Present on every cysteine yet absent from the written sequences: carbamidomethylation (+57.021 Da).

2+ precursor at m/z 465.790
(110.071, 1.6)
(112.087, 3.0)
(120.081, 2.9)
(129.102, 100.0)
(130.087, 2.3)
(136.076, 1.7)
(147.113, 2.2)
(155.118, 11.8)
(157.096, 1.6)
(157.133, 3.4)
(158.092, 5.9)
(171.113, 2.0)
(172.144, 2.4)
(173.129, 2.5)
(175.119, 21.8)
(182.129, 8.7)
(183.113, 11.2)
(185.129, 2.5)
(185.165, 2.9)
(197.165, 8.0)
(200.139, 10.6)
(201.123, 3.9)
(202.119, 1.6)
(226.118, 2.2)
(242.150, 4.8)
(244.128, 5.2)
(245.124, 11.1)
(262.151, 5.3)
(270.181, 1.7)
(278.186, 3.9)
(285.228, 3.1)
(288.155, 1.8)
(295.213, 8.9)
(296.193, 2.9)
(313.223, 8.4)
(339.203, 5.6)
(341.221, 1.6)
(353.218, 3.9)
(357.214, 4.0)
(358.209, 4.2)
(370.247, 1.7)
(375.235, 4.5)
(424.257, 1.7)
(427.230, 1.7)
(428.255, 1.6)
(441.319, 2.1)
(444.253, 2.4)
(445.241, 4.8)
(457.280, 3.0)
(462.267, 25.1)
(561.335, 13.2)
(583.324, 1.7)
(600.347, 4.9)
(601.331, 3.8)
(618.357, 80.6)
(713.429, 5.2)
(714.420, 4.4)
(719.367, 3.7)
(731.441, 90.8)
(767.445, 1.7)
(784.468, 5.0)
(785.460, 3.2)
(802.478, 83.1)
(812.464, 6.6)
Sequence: KALGVSLSR (0.99)
Mods: none | Elemental formula: C40H75N13O12 | Calculated mass: 929.5658 Da | Share of listed intensity explained: 89% | Bond coverage: 8 of 8 | Observed mass: 929.565 Da | Order not fixed by the main ion series: none
Labelled peaks:
112.087 R-NH3 immonium
129.102 internal GV-CO
157.096 internal GV
157.133 internal AL-CO
158.092 y1-NH3
171.113 internal LG
172.144 a2
173.129 internal SL-CO
175.119 y1
182.129 b2-H2O
183.113 b2-NH3
185.129 internal AL
200.139 b2
201.123 internal SL
226.118 internal GVS-H2O
242.150 internal ALG
244.128 internal GVS
245.124 y2-NH3
262.151 y2
270.181 internal LGV
285.228 a3
288.155 internal SLS
295.213 b3-H2O
296.193 b3-NH3
313.223 b3
341.221 internal ALGV
353.218 b4-NH3
357.214 internal LGVS
358.209 y3-NH3
370.247 b4
375.235 y3
444.253 y4-H2O
445.241 y4-NH3
457.280 prec-NH3²⁺
462.267 y4
561.335 y5
600.347 y6-H2O
601.331 y6-NH3
618.357 y6
713.429 y7-H2O
714.420 y7-NH3
731.441 y7
784.468 y8-H2O
802.478 y8

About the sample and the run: The sample: run type: standard. Peptide fragmentation: HCD. The sample consists of synthetic peptides.